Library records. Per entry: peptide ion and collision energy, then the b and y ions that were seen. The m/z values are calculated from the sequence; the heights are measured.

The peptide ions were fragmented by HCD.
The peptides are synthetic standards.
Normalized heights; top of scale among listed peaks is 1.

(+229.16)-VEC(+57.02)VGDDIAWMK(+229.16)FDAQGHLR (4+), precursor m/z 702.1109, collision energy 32
pic 175.119 intensité 0.14 y1
pic 329.239 intensité 0.04 b1
pic 425.262 intensité 0.04 y3
pic 458.281 intensité 0.12 b2
pic 482.283 intensité 0.06 y4
pic 539.956 intensité 0.07 y11^3
pic 610.342 intensité 0.07 y5
pic 618.312 intensité 0.45 b3
pic 650.870 intensité 0.33 y9^2
pic 681.379 intensité 0.29 y6
pic 716.390 intensité 0.70 y10^2
pic 717.380 intensité 0.46 b4
pic 774.402 intensité 0.05 b5
pic 796.406 intensité 0.12 y7
pic 809.430 intensité 1.00 y11^2
pic 844.948 intensité 0.96 y12^2
pic 889.429 intensité 0.11 b6
pic 901.490 intensité 0.13 y13^2
pic 943.474 intensité 0.13 y8
pic 959.004 intensité 0.08 y14^2
pic 1004.456 intensité 0.66 b7
pic 1016.517 intensité 0.05 y15^2
pic 1045.028 intensité 0.10 y16^2
pic 1117.540 intensité 0.07 b8
pic 1188.577 intensité 0.13 b9

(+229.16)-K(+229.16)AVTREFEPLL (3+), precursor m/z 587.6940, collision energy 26
pic 132.102 intensité 0.33 y1
pic 245.186 intensité 0.10 y2
pic 294.218 intensité 0.14 b1^2
pic 329.736 intensité 0.08 b2^2
pic 342.239 intensité 0.39 y3
pic 379.270 intensité 0.14 b3^2
pic 429.794 intensité 0.02 b4^2
pic 507.845 intensité 0.04 b5^2
pic 572.366 intensité 0.12 b6^2
pic 645.900 intensité 0.10 b7^2
pic 710.422 intensité 1.00 b8^2
pic 758.948 intensité 0.14 b9^2
pic 815.490 intensité 0.43 b10^2
pic 1004.541 intensité 0.04 y8
pic 1174.647 intensité 0.02 y10

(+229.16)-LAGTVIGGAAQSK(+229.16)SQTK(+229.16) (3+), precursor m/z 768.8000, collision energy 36
pic 343.254 intensité 1.00 b1
pic 376.276 intensité 0.54 y1
pic 414.291 intensité 0.54 b2
pic 471.313 intensité 0.21 b3
pic 477.323 intensité 0.25 y2
pic 525.340 intensité 0.12 y5^2
pic 568.856 intensité 0.25 y6^2
pic 572.361 intensité 0.54 b4
pic 605.382 intensité 0.21 y3
pic 632.885 intensité 0.25 y7^2
pic 668.403 intensité 0.33 y8^2
pic 671.429 intensité 0.71 b5
pic 692.414 intensité 0.46 y4
pic 703.922 intensité 0.08 y9^2
pic 732.433 intensité 0.25 y10^2
pic 760.943 intensité 0.79 y11^2
pic 784.513 intensité 0.54 b6
pic 806.993 intensité 0.33 b13^2
pic 817.486 intensité 0.79 y12^2
pic 841.534 intensité 0.17 b7
pic 850.509 intensité 0.12 b14^2
pic 867.020 intensité 0.42 y13^2
pic 898.556 intensité 0.25 b8
pic 914.538 intensité 0.17 b15^2
pic 917.544 intensité 0.21 y14^2
pic 946.054 intensité 0.62 y15^2
pic 965.062 intensité 0.17 b16^2
pic 981.573 intensité 0.92 y16^2
pic 1040.630 intensité 0.17 b10
pic 1136.704 intensité 0.33 y6
pic 1168.689 intensité 0.12 b11
pic 1335.800 intensité 0.17 y8
pic 1520.880 intensité 0.33 y11
pic 1633.964 intensité 0.08 y12
pic 1733.032 intensité 0.08 y13

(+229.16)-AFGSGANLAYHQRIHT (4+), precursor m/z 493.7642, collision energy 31
pic 120.066 intensité 0.03 y1
pic 129.066 intensité 0.03 y2^2
pic 257.124 intensité 0.14 y2
pic 301.207 intensité 0.31 b1
pic 327.688 intensité 0.01 y5^2
pic 370.208 intensité 0.02 y3
pic 380.209 intensité 0.03 y9^3
pic 396.217 intensité 0.23 y6^2
pic 418.223 intensité 0.07 y10^3
pic 448.276 intensité 0.35 b2
pic 477.749 intensité 0.32 y7^2
pic 505.297 intensité 0.69 b3
pic 513.267 intensité 0.63 y8^2
pic 526.310 intensité 0.08 y4
pic 569.809 intensité 0.40 y9^2
pic 592.329 intensité 0.29 b4
pic 626.831 intensité 0.64 y10^2
pic 649.351 intensité 1.00 b5
pic 654.368 intensité 0.25 y5
pic 662.349 intensité 0.17 y11^2
pic 690.860 intensité 0.29 y12^2
pic 720.388 intensité 0.29 b6
pic 734.376 intensité 0.07 y13^2
pic 762.887 intensité 0.02 y14^2
pic 791.427 intensité 0.22 y6
pic 834.431 intensité 0.23 b7
pic 836.421 intensité 0.03 y15^2
pic 954.490 intensité 0.16 y7
pic 1025.528 intensité 0.11 y8

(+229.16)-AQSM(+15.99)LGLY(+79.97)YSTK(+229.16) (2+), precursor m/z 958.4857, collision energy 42
pic 301.207 intensité 1.00 b1
pic 376.276 intensité 0.81 y1
pic 429.266 intensité 0.79 b2
pic 477.323 intensité 0.44 y2
pic 516.298 intensité 0.67 b3
pic 564.355 intensité 0.43 y3
pic 663.333 intensité 0.11 b4
pic 727.419 intensité 0.29 y4
pic 776.417 intensité 0.02 b5
pic 833.439 intensité 0.07 b6
pic 946.523 intensité 0.02 b7
pic 970.448 intensité 0.08 y5
pic 1083.532 intensité 0.04 y6
pic 1140.554 intensité 0.13 y7
pic 1253.638 intensité 0.04 y8

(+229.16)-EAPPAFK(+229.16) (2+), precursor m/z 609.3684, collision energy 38
pic 346.221 intensité 0.10 y4^2
pic 359.213 intensité 1.00 b1
pic 376.276 intensité 0.40 y1
pic 394.747 intensité 0.27 y5^2
pic 430.250 intensité 0.80 b2
pic 523.344 intensité 0.28 y2
pic 527.303 intensité 0.16 b3
pic 594.381 intensité 0.15 y3
pic 691.434 intensité 0.48 y4
pic 695.393 intensité 0.09 b5
pic 788.487 intensité 0.87 y5
pic 842.461 intensité 0.06 b6
pic 859.524 intensité 0.23 y6

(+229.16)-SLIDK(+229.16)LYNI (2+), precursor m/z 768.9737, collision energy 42
pic 246.145 intensité 0.03 y2
pic 317.202 intensité 0.62 b1
pic 430.286 intensité 0.62 b2
pic 508.331 intensité 0.46 b5^2
pic 543.370 intensité 0.30 b3
pic 564.873 intensité 0.26 b6^2
pic 646.405 intensité 0.16 b7^2
pic 658.397 intensité 1.00 b4
pic 703.426 intensité 0.15 b8^2
pic 879.550 intensité 0.20 y5
pic 994.577 intensité 0.10 y6
pic 1015.655 intensité 0.03 b5
pic 1107.661 intensité 0.09 y7
pic 1220.745 intensité 0.03 y8

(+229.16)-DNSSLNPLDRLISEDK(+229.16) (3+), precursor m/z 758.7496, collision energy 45
pic 345.197 intensité 0.54 b1
pic 376.276 intensité 1.00 y1
pic 459.240 intensité 0.20 b2
pic 491.303 intensité 0.21 y2
pic 545.327 intensité 0.19 y7^2
pic 546.272 intensité 0.26 b3
pic 620.345 intensité 0.12 y3
pic 633.304 intensité 0.66 b4
pic 671.352 intensité 0.07 b10^2
pic 707.377 intensité 0.42 y4
pic 707.909 intensité 0.04 y10^2
pic 727.894 intensité 0.02 b11^2
pic 746.388 intensité 0.43 b5
pic 784.436 intensité 0.02 b12^2
pic 820.461 intensité 0.18 y5
pic 821.472 intensité 0.07 y12^2
pic 860.431 intensité 0.81 b6
pic 892.473 intensité 0.02 b14^2
pic 908.504 intensité 0.02 y14^2
pic 933.545 intensité 0.22 y6
pic 949.987 intensité 0.04 b15^2
pic 957.484 intensité 0.03 b7
pic 965.526 intensité 0.02 y15^2
pic 1070.568 intensité 0.03 b8
pic 1089.646 intensité 0.03 y7
pic 1185.595 intensité 0.09 b9
pic 1414.810 intensité 0.03 y10

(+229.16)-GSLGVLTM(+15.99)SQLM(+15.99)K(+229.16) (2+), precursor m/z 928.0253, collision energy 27
pic 376.276 intensité 1.00 y1
pic 487.308 intensité 0.50 b3
pic 643.398 intensité 1.00 b5
pic 756.482 intensité 1.00 b6
pic 857.529 intensité 0.50 b7

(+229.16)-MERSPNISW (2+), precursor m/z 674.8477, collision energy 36
pic 205.097 intensité 0.47 y1
pic 292.129 intensité 0.56 y2
pic 361.211 intensité 0.16 b1
pic 367.197 intensité 0.14 b4^2
pic 405.213 intensité 0.01 y3
pic 415.723 intensité 0.02 b5^2
pic 472.745 intensité 1.00 b6^2
pic 490.253 intensité 0.24 b2
pic 529.287 intensité 0.37 b7^2
pic 572.803 intensité 0.62 b8^2
pic 616.309 intensité 0.12 y5
pic 646.354 intensité 0.18 b3
pic 703.341 intensité 0.04 y6
pic 733.386 intensité 0.09 b4
pic 830.439 intensité 0.04 b5
pic 859.442 intensité 0.19 y7
pic 944.482 intensité 0.44 b6
pic 988.485 intensité 0.19 y8
pic 1057.566 intensité 0.11 b7
pic 1144.598 intensité 0.07 b8

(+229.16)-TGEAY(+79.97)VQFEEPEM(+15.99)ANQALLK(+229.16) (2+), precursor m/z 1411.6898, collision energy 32
pic 331.218 intensité 0.17 b1
pic 376.276 intensité 1.00 y1
pic 388.239 intensité 0.07 b2
pic 489.360 intensité 0.56 y2
pic 517.282 intensité 0.42 b3
pic 588.319 intensité 0.22 b4
pic 602.444 intensité 0.33 y3
pic 673.481 intensité 0.33 y4
pic 801.540 intensité 0.17 y5
pic 831.349 intensité 0.41 b5
pic 915.582 intensité 0.23 y6
pic 930.417 intensité 0.45 b6
pic 986.620 intensité 0.12 y7
pic 1058.476 intensité 0.40 b7
pic 1133.655 intensité 0.08 y8
pic 1205.544 intensité 0.24 b8
pic 1334.587 intensité 0.38 b9
pic 1359.750 intensité 0.35 y10
pic 1463.629 intensité 0.61 b10
pic 1488.793 intensité 0.11 y11
pic 1617.836 intensité 0.05 y12
pic 1689.725 intensité 0.05 b12

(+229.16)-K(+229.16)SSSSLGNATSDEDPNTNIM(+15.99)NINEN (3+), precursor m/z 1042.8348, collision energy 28
pic 376.146 intensité 0.18 y3
pic 468.282 intensité 0.02 b5^2
pic 489.230 intensité 0.07 y4
pic 524.824 intensité 0.04 b6^2
pic 553.335 intensité 0.05 b7^2
pic 610.356 intensité 0.10 b8^2
pic 645.875 intensité 0.10 b9^2
pic 696.398 intensité 0.15 b10^2
pic 739.914 intensité 0.07 b11^2
pic 750.309 intensité 0.06 y6
pic 797.428 intensité 0.18 b12^2
pic 861.949 intensité 0.18 b13^2
pic 919.463 intensité 1.00 b14^2
pic 967.989 intensité 0.05 b15^2
pic 1025.010 intensité 0.15 b16^2
pic 1048.640 intensité 0.03 b6
pic 1075.534 intensité 0.10 b17^2
pic 1132.556 intensité 0.27 b18^2
pic 1189.098 intensité 0.25 b19^2
pic 1262.615 intensité 0.18 b20^2
pic 1289.579 intensité 0.07 y11
pic 1319.637 intensité 0.09 b21^2
pic 1376.179 intensité 0.11 b22^2
pic 1433.200 intensité 0.04 b23^2

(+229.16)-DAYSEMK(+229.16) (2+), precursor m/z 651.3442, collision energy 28
pic 345.197 intensité 1.00 b1
pic 376.276 intensité 0.68 y1
pic 416.234 intensité 0.81 b2
pic 507.316 intensité 0.91 y2
pic 579.298 intensité 0.76 b3
pic 636.359 intensité 0.32 y3
pic 666.330 intensité 0.37 b4
pic 723.391 intensité 0.76 y4
pic 795.372 intensité 0.71 b5
pic 886.454 intensité 0.54 y5
pic 926.413 intensité 0.22 b6
pic 957.491 intensité 0.65 y6